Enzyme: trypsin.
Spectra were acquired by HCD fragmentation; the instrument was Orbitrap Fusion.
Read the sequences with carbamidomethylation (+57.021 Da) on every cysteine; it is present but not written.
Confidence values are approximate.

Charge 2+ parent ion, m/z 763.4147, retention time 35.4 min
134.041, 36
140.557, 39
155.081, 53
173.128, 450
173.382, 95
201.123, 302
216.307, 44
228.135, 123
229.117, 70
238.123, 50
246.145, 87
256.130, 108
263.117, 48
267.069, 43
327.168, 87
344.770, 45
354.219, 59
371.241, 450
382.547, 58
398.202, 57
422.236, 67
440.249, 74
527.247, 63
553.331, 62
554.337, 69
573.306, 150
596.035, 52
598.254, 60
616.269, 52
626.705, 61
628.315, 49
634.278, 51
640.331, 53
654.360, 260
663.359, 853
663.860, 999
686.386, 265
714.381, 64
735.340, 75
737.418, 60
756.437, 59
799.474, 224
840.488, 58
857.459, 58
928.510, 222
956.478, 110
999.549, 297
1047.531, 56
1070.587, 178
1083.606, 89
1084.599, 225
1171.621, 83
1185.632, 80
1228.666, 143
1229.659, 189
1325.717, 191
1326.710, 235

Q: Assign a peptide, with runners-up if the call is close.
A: {"SLPGTAAEILSDPVR": "high, 99%"}

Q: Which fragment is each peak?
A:
155.08	internal PG
173.13	a2
201.12	b2
256.13	internal PGT
327.17	internal PGTA
354.22	y3-NH3
371.24	y3
398.20	internal PGTAA
527.25	internal PGTAAE
573.31	y5
654.36	y13-H2O^2+
663.36	y13^2+
663.86	y13^2+ isotope
686.39	y6
799.47	y7
928.51	y8
999.55	y9
1070.59	y10
1171.62	y11
1228.67	y12
1229.66	y12 isotope
1325.72	y13
1326.71	y13 isotope